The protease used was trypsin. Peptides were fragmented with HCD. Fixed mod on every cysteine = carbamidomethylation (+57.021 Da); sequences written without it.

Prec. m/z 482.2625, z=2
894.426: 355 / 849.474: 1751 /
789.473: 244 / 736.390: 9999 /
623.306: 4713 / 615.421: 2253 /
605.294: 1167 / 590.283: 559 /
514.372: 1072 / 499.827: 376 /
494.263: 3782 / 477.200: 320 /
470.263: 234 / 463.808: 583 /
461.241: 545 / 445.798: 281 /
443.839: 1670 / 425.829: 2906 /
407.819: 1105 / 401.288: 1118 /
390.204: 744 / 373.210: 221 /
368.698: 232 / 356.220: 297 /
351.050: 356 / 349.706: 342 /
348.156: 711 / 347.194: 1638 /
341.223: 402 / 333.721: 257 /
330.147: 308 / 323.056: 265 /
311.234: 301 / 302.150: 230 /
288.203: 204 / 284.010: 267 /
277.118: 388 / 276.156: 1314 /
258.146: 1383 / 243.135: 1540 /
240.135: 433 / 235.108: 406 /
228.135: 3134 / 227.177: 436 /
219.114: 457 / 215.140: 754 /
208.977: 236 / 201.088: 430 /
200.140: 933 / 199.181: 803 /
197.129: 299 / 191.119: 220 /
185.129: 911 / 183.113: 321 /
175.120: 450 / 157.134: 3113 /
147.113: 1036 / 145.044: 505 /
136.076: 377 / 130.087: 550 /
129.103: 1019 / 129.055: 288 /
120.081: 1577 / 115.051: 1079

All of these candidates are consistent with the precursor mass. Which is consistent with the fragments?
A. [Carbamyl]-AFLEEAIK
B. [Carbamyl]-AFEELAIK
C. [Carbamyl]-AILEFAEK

C fits best. Count the b and y ions that match: 3 for A, 3 for B and 12 for C.

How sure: confident, 99%
Interpreted peaks: 736.390: y6+, 623.306: y5+, 494.263: y4+, 228.135: b2+, 849.474: y7+, 347.194: y3+, 120.081: imm F, 243.135: internal-LE, 258.146: y2-H2O+, 276.156: y2+, 605.294: y5-H2O+, 115.051: b1+, 147.113: y1+, 129.103: y1-H2O+, 200.140: a2+, 199.181: internal-IL-CO, 215.140: internal-LE-CO, 390.204: internal-LEF, 348.156: internal-EFA, 130.087: y1-NH3+, 461.241: internal-LEFA, 219.114: internal-FA, 227.177: internal-IL, 201.088: internal-AE, 341.223: b3+, 277.118: internal-EF, 477.200: internal-EFAE, 330.147: internal-EFA-H2O, 356.220: internal-ILE, 470.263: b4+, 368.698: y6++, 191.119: internal-FA-CO